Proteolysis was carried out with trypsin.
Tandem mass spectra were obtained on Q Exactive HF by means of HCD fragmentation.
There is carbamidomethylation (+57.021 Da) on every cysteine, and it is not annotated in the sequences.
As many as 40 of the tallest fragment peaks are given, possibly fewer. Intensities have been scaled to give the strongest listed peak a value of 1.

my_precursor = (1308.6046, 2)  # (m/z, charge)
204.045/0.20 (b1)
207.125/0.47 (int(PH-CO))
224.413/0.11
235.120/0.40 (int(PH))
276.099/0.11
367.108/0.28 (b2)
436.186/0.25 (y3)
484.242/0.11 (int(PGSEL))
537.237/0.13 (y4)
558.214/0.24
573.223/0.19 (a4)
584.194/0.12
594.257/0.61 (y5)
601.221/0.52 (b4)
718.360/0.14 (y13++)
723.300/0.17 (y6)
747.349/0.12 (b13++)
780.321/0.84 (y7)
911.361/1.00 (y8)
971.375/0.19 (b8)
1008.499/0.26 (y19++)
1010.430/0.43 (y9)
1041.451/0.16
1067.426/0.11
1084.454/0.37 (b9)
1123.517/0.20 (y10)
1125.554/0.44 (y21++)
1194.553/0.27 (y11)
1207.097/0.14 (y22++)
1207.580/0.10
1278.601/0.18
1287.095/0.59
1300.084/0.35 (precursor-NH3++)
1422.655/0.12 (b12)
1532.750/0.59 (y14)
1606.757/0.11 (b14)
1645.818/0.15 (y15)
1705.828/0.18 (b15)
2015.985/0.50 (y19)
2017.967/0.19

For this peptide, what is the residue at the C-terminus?
K = lysine.

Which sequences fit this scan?
[Carbamyl]-CYPHPGSELPLQALVMGEGTCEK [90%]